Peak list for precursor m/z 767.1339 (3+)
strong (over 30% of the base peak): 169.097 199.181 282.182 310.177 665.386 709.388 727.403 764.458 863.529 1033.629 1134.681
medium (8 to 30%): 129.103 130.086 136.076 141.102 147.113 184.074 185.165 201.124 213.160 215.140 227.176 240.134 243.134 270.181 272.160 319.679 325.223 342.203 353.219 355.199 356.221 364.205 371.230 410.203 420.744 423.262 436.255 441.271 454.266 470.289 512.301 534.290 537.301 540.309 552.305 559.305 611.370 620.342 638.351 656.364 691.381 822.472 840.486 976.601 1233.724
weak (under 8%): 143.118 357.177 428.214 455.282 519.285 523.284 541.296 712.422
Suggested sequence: IIPAIATTTALVTGLVVLELYK (almost certain)
Mass error: -0.7 ppm
Intensity explained: 53%
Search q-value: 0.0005
Measured neutral mass: 2298.380 Da
Marked peaks: y1-H2O at 129.103, y1-NH3 at 130.086, imm. Y at 136.076, y1 at 147.113, a2 at 199.181, b2 at 227.176, int GLV at 270.181, int TGL at 272.160, int IPA at 282.182, y2 at 310.177, int VLE at 342.203, int PAIA at 353.219, int LEL at 356.221, int LVTG at 371.230, y3 at 423.262, int VVLE at 441.271, int PAIAT at 454.266, int LELY at 519.285, y4-H2O at 534.290, y4 at 552.305, y5 at 665.386, y6 at 764.458, y7 at 863.529, y8 at 976.601, y9 at 1033.629, y10 at 1134.681

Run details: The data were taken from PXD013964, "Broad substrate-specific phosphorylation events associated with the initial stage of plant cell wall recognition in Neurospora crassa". The sample was prepared from Neurospora crassa. The sample: strain: FGSC 2489; genotype: wild type; medium: Vogel's salts, pre-grown on 2% sucrose; treatment: D-galacturonic acid + L-rhamnose; dose: 1 mM each; time: 2 minute. Enzyme: trypsin. Spectra from Q Exactive.